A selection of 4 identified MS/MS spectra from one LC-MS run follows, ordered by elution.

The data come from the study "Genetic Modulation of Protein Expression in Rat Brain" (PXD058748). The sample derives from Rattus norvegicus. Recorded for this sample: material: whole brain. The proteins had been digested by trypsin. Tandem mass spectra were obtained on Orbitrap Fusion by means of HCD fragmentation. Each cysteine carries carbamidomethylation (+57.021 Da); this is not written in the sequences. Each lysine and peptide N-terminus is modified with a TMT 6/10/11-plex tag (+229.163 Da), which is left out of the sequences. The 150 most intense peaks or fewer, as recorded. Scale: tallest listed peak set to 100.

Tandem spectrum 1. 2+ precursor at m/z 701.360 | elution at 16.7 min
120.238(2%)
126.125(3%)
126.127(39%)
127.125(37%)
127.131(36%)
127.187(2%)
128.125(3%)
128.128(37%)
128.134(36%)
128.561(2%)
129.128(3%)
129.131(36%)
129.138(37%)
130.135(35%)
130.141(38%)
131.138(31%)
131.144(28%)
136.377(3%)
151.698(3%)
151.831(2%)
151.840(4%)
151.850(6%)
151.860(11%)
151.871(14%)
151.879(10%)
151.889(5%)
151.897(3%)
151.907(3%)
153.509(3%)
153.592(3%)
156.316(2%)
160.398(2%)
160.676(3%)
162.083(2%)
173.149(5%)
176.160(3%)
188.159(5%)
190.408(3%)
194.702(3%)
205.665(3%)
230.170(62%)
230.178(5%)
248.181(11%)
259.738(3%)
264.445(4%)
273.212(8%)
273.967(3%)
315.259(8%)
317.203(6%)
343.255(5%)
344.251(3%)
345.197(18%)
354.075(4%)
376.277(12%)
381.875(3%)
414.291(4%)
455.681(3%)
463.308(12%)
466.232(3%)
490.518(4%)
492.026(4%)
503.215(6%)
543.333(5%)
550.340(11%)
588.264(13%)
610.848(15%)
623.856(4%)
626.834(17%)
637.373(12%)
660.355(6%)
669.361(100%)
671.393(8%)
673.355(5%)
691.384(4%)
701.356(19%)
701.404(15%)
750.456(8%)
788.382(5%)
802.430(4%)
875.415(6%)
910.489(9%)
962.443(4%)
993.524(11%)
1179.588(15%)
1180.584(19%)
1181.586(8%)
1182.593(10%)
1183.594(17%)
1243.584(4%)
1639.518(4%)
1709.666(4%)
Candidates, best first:
1. DM[Oxidation]CLSSSK, probability 90%
Molecular formula: C51[13C]8H102N12[15N]2O20S2
Bonds covered: 7 of 7
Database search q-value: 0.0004
Ions assigned: 376.277 is y1, 463.308 is y2, 550.340 is y3, 637.373 is y4, 750.456 is y5, 910.489 is y6, 345.197 is b1, 993.524 is y7-64, 588.264 is b3-64, 788.382 is b5-64, 875.415 is b6-64, 962.443 is b7-64, 317.203 is a1, 669.361 is prec-64^2+, 701.356 is prec^2+, 230.170 is whole tag, 126.125 is reporter, 126.127 is reporter, 127.125 is reporter, 127.131 is reporter, 128.125 is reporter, 128.128 is reporter, 128.134 is reporter, 129.128 is reporter, 129.131 is reporter, 129.138 is reporter, 130.135 is reporter, 130.141 is reporter, 131.138 is reporter, 131.144 is reporter

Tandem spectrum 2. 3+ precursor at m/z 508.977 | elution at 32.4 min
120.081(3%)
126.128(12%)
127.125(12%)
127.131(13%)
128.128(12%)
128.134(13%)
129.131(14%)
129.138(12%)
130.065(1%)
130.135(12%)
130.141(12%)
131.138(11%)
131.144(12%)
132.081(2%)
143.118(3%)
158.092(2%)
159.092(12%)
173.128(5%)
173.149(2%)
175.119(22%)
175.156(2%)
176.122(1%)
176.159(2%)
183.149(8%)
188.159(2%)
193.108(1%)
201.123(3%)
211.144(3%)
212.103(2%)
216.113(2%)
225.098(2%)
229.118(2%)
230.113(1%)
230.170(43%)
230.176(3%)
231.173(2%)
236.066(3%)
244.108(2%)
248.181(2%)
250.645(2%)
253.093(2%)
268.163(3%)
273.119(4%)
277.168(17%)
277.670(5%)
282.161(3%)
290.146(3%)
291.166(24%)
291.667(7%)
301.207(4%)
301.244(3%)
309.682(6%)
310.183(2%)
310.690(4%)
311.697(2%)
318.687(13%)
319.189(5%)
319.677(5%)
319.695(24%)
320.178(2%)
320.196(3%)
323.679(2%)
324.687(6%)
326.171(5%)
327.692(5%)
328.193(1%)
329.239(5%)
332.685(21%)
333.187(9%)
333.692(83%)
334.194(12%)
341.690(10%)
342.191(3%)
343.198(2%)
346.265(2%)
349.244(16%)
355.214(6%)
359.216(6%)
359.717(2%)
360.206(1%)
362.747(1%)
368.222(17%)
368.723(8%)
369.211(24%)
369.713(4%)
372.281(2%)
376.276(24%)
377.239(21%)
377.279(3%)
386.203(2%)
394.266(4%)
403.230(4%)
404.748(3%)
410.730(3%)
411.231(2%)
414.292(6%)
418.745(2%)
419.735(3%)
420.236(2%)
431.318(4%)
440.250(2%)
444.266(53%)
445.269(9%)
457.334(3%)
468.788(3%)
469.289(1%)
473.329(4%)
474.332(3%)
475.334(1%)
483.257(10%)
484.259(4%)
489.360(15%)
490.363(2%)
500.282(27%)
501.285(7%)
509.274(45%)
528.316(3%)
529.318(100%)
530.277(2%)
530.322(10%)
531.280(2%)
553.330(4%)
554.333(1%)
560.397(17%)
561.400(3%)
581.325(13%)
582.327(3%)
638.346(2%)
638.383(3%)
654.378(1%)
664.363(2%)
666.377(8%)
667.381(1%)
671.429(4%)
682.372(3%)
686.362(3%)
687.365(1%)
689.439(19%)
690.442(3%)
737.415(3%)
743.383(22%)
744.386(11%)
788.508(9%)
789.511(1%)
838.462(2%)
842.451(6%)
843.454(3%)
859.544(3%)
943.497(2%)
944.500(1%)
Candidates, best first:
1. ALDHAVEALK, probability 99%
Molecular formula: C63[13C]8H119N15[15N]2O19
Bonds covered: 9 of 9
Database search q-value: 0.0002
Ions assigned: 376.276 is y1, 489.360 is y2, 560.397 is y3, 689.439 is y4, 788.508 is y5, 859.544 is y6, 301.207 is b1, 414.292 is b2, 529.318 is b3, 666.377 is b4, 333.692 is b4^2+, 737.415 is b5, 369.211 is b5^2+, 418.745 is b6^2+, 671.429 is y4-18, 324.687 is b4-18^2+, 360.206 is b5-18^2+, 638.383 is a4, 230.170 is whole tag, 126.128 is reporter, 127.125 is reporter, 127.131 is reporter, 128.128 is reporter, 128.134 is reporter, 129.131 is reporter, 129.138 is reporter, 130.135 is reporter, 130.141 is reporter, 131.138 is reporter, 131.144 is reporter, 231.173 is whole tag 13C, 334.194 is b4^2+ 13C, 369.713 is b5^2+ 13C, 377.279 is y1 13C, 490.363 is y2 13C, 530.322 is b3 13C, 561.400 is y3 13C, 667.381 is b4 13C, 690.442 is y4 13C, 789.511 is y5 13C
Another precursor seems to contribute: VDHTVGWPLDR (3+), giving 175.119 is y1, 290.146 is y2, 403.230 is y3, 444.266 is b2, 500.282 is y4, 581.325 is b3, 682.372 is b4, 686.362 is y5, 743.383 is y6, 838.462 is b6, 842.451 is y7, 943.497 is y8

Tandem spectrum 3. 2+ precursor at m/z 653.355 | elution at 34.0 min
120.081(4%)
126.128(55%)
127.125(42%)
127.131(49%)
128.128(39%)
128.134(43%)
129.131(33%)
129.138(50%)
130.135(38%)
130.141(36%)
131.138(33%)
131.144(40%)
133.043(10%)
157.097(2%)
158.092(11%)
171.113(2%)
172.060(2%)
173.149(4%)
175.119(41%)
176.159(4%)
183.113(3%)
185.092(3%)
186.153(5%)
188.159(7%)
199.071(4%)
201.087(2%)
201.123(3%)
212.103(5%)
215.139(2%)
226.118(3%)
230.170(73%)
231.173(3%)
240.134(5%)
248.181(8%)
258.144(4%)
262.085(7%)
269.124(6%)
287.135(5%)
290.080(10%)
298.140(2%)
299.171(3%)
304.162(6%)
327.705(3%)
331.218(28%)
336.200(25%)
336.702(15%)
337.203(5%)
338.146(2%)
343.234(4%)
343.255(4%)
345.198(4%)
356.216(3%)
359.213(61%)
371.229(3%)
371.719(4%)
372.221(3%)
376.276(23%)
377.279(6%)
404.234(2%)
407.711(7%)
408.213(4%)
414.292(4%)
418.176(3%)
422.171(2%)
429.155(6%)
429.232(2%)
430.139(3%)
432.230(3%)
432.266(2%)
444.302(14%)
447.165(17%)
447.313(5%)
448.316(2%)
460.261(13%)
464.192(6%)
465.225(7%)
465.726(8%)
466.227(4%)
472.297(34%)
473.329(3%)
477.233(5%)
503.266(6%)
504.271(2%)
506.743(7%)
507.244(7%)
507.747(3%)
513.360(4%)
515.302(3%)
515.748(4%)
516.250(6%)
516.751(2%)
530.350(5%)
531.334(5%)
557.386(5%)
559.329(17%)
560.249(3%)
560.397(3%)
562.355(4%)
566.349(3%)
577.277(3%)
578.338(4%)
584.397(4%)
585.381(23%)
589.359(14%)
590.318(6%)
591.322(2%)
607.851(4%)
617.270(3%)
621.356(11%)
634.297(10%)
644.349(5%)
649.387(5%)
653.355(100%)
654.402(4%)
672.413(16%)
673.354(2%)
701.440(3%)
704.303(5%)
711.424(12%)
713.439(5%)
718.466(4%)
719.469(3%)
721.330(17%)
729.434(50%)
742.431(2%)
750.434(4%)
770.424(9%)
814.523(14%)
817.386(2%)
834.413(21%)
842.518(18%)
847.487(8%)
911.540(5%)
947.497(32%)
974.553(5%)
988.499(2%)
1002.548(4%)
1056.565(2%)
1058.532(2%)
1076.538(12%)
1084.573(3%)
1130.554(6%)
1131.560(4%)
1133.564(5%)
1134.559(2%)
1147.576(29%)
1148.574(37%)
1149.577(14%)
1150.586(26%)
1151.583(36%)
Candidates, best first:
1. EILSGLCER, probability 99%
Molecular formula: C52[13C]4H97N14[15N]O18S
Bonds covered: 8 of 8
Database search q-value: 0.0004
Ions assigned: 175.119 is y1, 304.162 is y2, 464.192 is y3, 577.277 is y4, 634.297 is y5, 721.330 is y6, 834.413 is y7, 947.497 is y8, 359.213 is b1, 472.297 is b2, 585.381 is b3, 672.413 is b4, 729.434 is b5, 842.518 is b6, 1002.548 is b7, 158.092 is y1-17, 287.135 is y2-17, 447.165 is y3-17, 560.249 is y4-17, 617.270 is y5-17, 704.303 is y6-17, 817.386 is y7-17, 711.424 is b5-18, 331.218 is a1, 444.302 is a2, 557.386 is a3, 701.440 is a5, 814.523 is a6, 974.553 is a7, 644.349 is prec-18^2+, 653.355 is prec^2+, 171.113 is internal GL, 183.113 is internal LS-18, 201.123 is internal LS, 240.134 is internal LSG-18, 258.144 is internal LSG, 262.085 is internal CE-28, 290.080 is internal CE, 371.229 is internal ILSG, 418.176 is internal SGLC, 133.043 is immonium C(cam), 230.170 is whole tag, 126.128 is reporter, 127.125 is reporter, 127.131 is reporter, 128.128 is reporter, 128.134 is reporter, 129.131 is reporter, 129.138 is reporter, 130.135 is reporter, 130.141 is reporter, 131.138 is reporter, 131.144 is reporter, 231.173 is whole tag 13C

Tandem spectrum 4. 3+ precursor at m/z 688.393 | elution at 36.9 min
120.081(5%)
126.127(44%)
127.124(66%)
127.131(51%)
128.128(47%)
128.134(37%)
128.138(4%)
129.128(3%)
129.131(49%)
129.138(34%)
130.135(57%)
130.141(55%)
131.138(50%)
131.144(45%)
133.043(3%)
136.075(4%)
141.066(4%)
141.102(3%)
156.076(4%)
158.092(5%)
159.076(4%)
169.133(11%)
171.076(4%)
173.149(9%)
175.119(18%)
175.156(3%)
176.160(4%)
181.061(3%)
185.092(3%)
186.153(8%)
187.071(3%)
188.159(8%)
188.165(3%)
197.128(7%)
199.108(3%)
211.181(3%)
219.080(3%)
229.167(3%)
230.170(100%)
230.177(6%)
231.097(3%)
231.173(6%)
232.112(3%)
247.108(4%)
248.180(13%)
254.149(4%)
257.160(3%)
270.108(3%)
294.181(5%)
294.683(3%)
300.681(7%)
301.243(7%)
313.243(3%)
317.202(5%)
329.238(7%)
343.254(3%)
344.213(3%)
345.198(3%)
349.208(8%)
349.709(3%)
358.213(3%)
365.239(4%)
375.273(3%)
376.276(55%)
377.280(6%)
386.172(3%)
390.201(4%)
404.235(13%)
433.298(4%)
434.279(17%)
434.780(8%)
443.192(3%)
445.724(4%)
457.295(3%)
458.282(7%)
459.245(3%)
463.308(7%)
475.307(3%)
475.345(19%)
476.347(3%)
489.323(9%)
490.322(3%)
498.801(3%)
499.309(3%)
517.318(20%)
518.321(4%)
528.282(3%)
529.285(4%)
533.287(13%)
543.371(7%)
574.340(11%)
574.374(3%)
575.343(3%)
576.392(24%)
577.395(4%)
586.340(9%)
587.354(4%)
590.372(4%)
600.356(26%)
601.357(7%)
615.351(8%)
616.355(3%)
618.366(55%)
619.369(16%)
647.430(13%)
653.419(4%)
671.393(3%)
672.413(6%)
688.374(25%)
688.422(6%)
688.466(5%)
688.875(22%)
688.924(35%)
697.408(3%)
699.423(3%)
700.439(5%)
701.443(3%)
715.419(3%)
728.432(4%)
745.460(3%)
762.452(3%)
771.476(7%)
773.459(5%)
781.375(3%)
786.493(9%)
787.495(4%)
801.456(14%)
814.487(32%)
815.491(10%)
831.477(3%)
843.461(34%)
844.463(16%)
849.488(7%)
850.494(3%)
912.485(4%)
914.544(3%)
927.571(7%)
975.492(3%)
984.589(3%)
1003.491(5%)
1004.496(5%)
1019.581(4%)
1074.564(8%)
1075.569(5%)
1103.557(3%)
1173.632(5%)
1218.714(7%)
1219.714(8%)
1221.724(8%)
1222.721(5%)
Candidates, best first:
1. SSLTPVLGTESDATVK, probability 99%
Molecular formula: C84[13C]8H157N19[15N]2O31
Bonds covered: 14 of 15
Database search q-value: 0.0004
Ions assigned: 376.276 is y1, 475.345 is y2, 576.392 is y3, 647.430 is y4, 762.452 is y5, 849.488 is y6, 317.202 is b1, 404.235 is b2, 517.318 is b3, 618.366 is b4, 715.419 is b5, 814.487 is b6, 927.571 is b7, 984.589 is b8, 831.477 is y6-18, 499.309 is b3-18, 600.356 is b4-18, 697.408 is b5-18, 489.323 is a3, 590.372 is a4, 786.493 is a6, 230.170 is whole tag, 126.127 is reporter, 127.124 is reporter, 127.131 is reporter, 128.128 is reporter, 128.134 is reporter, 128.138 is reporter, 129.128 is reporter, 129.131 is reporter, 129.138 is reporter, 130.135 is reporter, 130.141 is reporter, 131.138 is reporter, 131.144 is reporter, 231.173 is whole tag 13C, 377.280 is y1 13C, 476.347 is y2 13C, 490.322 is a3 13C, 518.321 is b3 13C, 577.395 is y3 13C, 601.357 is b4-18 13C, 619.369 is b4 13C, 787.495 is a6 13C, 815.491 is b6 13C, 850.494 is y6 13C